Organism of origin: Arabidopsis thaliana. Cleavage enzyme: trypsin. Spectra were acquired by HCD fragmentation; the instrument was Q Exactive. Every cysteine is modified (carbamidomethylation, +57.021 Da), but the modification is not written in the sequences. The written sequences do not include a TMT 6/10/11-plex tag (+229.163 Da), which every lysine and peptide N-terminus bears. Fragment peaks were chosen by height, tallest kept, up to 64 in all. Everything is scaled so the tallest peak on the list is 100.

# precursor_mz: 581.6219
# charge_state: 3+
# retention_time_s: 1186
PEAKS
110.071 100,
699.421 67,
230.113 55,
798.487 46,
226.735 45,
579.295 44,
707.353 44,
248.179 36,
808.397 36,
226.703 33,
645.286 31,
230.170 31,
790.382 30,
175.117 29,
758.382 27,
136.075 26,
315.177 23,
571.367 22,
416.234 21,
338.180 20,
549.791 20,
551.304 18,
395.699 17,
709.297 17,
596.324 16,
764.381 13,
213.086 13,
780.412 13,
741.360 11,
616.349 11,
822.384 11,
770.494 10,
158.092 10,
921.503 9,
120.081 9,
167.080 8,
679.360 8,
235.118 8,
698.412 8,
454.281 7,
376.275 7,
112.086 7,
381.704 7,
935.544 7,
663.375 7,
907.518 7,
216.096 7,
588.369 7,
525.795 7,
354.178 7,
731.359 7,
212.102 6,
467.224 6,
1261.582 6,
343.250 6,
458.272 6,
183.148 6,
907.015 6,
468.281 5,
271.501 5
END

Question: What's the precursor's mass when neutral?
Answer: Multiplying (m/z − 1.00728) by 3 gives a neutral mass of 1741.844 Da.

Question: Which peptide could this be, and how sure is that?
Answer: EGYQTLLNTDM[+15.9949]GR
Estimated confidence: very high, 99%

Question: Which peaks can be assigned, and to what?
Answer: Imm-R-NH3 = 112.086; Imm-Y = 136.075; y1-NH3 = 158.092; y1 = 175.117; intact tag = 230.170; y3-CH4SO = 315.177; b2 = 416.234; a3 = 551.304; b3 = 579.295; y6-CH4SO = 645.286; a4 = 679.360; b4 = 707.353; y6 = 709.297; y7-CH4SO = 758.382; a5 = 780.412; b5-H2O = 790.382; b5 = 808.397; y7 = 822.384; b6 = 921.503